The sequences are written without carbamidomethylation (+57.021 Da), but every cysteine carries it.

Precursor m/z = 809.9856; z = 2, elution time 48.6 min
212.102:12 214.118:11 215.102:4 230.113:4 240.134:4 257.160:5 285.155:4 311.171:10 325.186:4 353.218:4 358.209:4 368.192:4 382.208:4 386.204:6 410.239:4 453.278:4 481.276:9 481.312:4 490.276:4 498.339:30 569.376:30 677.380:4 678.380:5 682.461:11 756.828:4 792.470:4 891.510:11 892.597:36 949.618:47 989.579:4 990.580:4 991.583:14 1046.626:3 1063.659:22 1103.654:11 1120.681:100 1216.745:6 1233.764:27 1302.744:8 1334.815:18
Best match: GVGATLGNGPLLAPILR (prob. 0.99)
Modifications: none; Elemental formula: C73H127N21O20; Monoisotopic mass: 1617.9566 Da; Precursor mass error: +0.0 ppm; Bonds covered: 10 of 16; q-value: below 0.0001; Protein: Dolichyl-diphosphooligosaccharide--protein glycosyltransferase subunit WBP1 (CTHT_0008130, G0RZZ1); Organism: Chaetomium thermophilum; Precursor neutral mass: 1617.957 Da; Order not fixed by the main ion series: G1-G3, P10-L11, P14-R17
Explained peaks: int(GAT-H2O) at 212.102 | b3 at 214.118 | int(GAT) at 230.113 | a4 at 257.160 | b4 at 285.155 | a5 at 358.209 | b5-H2O at 368.192 | int(NGPL) at 382.208 | b5 at 386.204 | b6-H2O at 481.276 | y4-NH3 at 481.312 | y4 at 498.339 | y5 at 569.376 | y6 at 682.461 | y8 at 892.597 | y9 at 949.618 | y10-NH3 at 1046.626 | y10 at 1063.659 | y11-NH3 at 1103.654 | y11 at 1120.681 | y12-NH3 at 1216.745 | y12 at 1233.764 | y13 at 1334.815

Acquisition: Derived from Thermochaetoides thermophila. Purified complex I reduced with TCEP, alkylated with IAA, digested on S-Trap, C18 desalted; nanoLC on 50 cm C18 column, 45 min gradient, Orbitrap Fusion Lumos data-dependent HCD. Sample conditions: material: purified mitochondrial complex I. The proteins underwent trypsin digestion. Note that the data were acquired on Orbitrap Fusion Lumos with HCD fragmentation.